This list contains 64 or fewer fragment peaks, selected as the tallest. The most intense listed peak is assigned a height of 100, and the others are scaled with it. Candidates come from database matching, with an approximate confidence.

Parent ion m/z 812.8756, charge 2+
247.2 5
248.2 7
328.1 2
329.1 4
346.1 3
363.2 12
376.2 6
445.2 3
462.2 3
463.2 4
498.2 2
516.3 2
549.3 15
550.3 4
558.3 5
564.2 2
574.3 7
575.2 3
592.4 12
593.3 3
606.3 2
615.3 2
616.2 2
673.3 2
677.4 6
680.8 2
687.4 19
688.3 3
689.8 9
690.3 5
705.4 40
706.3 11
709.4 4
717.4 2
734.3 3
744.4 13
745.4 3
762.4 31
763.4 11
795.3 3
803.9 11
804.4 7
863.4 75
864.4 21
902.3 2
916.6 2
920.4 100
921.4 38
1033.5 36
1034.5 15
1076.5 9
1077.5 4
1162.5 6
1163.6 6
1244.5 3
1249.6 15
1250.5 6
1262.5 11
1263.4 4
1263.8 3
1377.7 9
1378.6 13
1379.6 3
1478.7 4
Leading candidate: FVESELGPGC(cam)SVDTK [0.99]
Mods: carbamidomethylation on C10
Error: -5.2 ppm
Intensity explained: 92%
Cleavages seen: 12 of 14
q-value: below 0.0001
Source protein: Thioredoxin domain-containing protein (AB1Y20_015587, A0AB34JY72)
Position in protein: 69-83
Measured neutral mass: 1623.737 Da
Ion assignments: 248.2 y2 | 363.2 y3 | 462.2 y4 | 549.3 y5 | 709.4 y6 | 863.4 y8 | 920.4 y9 | 1033.5 y10 | 1162.5 y11 | 1249.6 y12 | 1378.6 y13 | 689.8 y13++ | 247.2 b2 | 376.2 b3 | 463.2 b4 | 592.4 b5 | 705.4 b6 | 762.4 b7 | 916.6 b9 | 1076.5 b10 | 1163.6 b11 | 1262.5 b12 | 1377.7 b13 | 1478.7 b14 | 346.1 y3-NH3 | 902.3 y9-H2O | 574.3 b5-H2O | 687.4 b6-H2O | 744.4 b7-H2O | 1244.5 b12-H2O | 564.2 a5 | 677.4 a6 | 734.3 a7 | 803.9 precursor-H2O++ | 550.3 y5 M+1 | 593.3 b5 M+1 | 688.3 b6-H2O M+1 | 706.3 b6 M+1 | 763.4 b7 M+1 | 864.4 y8 M+1 | 921.4 y9 M+1 | 1034.5 y10 M+1 | 1077.5 b10 M+1 | 1250.5 y12 M+1 | 1263.4 b12 M+1 | 1379.6 y13 M+1

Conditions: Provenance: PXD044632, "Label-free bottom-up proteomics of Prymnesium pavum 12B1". The sample originates from Prymnesium parvum. The sample: strain: 12B1; material: lyophilized cell pellet; extract: tryptic peptides (urea/SDS lysate). Proteins were subjected to digestion with trypsin. Note that the data were acquired on Orbitrap Fusion with CID fragmentation. Fragment masses are of low resolution, good to about 0.5 m/z.